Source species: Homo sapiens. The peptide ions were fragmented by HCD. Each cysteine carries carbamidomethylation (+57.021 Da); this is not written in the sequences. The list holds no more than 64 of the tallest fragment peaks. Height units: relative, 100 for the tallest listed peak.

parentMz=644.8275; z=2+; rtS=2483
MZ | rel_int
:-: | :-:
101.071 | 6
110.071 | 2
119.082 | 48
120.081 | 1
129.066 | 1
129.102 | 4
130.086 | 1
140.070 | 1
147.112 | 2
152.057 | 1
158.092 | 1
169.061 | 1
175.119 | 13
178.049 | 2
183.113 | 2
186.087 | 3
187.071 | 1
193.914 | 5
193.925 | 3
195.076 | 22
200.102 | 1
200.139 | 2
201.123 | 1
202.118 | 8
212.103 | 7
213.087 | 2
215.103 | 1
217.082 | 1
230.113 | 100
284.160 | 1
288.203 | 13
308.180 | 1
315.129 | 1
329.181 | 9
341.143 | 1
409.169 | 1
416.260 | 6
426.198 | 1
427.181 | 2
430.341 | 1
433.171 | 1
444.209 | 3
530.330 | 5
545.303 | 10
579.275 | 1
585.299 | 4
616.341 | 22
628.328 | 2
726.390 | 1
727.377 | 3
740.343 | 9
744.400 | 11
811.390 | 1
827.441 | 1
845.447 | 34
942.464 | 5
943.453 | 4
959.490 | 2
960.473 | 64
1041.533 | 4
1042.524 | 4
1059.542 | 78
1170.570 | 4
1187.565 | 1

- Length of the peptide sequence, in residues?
  11 residues long.

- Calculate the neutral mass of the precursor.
  1287.640 Da, found by subtracting 1.00728 from the m/z and multiplying the difference by 2.

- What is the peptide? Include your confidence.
  TQVN[Deamidated]TQAEQLR
Confidence: 99%

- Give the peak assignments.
  101.071 -> imm Q, 158.092 -> y1-NH3, 175.119 -> y1, 200.102 -> int QA, 202.118 -> a2, 212.103 -> b2-H2O, 213.087 -> b2-NH3, 215.103 -> int VN[Deamidated], 217.082 -> int N[Deamidated]T, 230.113 -> b2, 288.203 -> y2, 329.181 -> b3, 416.260 -> y3, 426.198 -> b4-H2O, 427.181 -> b4-NH3, 444.209 -> b4, 545.303 -> y4, 585.299 -> y10-H2O(2+), 616.341 -> y5, 726.390 -> y6-H2O, 727.377 -> y6-NH3, 744.400 -> y6, 827.441 -> y7-H2O, 845.447 -> y7, 942.464 -> y8-H2O, 943.453 -> y8-NH3, 960.473 -> y8, 1041.533 -> y9-H2O, 1042.524 -> y9-NH3, 1059.542 -> y9, 1170.570 -> y10-NH3

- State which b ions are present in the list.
  b2, b3 and b4.

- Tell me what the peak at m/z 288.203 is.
  The peak at m/z 288.203 is the ion y2, which here means the last 2 residues (LR), charge 1+.